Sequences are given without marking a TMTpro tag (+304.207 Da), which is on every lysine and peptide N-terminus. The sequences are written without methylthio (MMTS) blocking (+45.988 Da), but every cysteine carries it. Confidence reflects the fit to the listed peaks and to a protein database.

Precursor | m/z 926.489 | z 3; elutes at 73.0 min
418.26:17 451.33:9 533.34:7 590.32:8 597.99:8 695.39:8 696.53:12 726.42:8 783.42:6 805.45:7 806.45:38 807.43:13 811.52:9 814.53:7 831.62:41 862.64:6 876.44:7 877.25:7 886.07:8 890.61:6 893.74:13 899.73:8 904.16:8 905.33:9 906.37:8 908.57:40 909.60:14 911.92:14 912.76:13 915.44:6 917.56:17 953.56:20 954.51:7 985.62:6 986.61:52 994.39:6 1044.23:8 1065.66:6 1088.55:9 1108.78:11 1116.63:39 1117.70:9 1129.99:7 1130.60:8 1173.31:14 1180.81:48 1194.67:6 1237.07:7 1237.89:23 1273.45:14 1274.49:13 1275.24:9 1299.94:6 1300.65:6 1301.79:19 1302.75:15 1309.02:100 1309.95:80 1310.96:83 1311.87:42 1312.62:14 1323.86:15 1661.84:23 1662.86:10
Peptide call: ITATDFYPLQEEAKEEER, 0.99
Mods: only the fixed ones
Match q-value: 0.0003
Protein: Synaptojanin-2 (SYNJ2, O15056)
Position in protein: 99-116
Taxon: Homo sapiens
Measured neutral mass: 2776.445 Da
Stretches of unproven order: P8-L9, A13-K14, E17-R18
Labelled peaks:
418.26 b1+
533.34 y6++
590.32 b3+
597.99 y7++
696.53 y14+++
726.42 y9++
806.45 b5+
807.43 b5+ iso1
831.62 y11++
904.16 y12-H2O++
953.56 b6+
954.51 b6+ iso1
986.61 y13++
1044.23 y14++
1065.66 y6+
1088.55 a7+
1108.78 b14++
1116.63 b7+
1117.70 b7+ iso1
1129.99 y16++
1173.31 b15++
1180.81 y17++
1194.67 y7+
1237.89 b16++
1323.86 y8+
1661.84 y11+
1662.86 y11+ iso1

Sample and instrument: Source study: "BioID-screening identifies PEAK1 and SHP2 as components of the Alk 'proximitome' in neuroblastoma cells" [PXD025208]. The sample under study is from Homo sapiens. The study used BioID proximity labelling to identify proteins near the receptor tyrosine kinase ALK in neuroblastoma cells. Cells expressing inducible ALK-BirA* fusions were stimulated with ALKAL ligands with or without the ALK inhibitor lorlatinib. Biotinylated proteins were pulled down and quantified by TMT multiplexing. Experimental condition: strain: neuroblastoma cell line expressing inducible ALK-BirA*; material: cells; extract: streptavidin pull-down of biotinylated proteins. Protein cleavage by trypsin. Instrument: Orbitrap Fusion Lumos (fragmentation by CID). Low-resolution MS/MS; allow 0.5 m/z on fragment masses.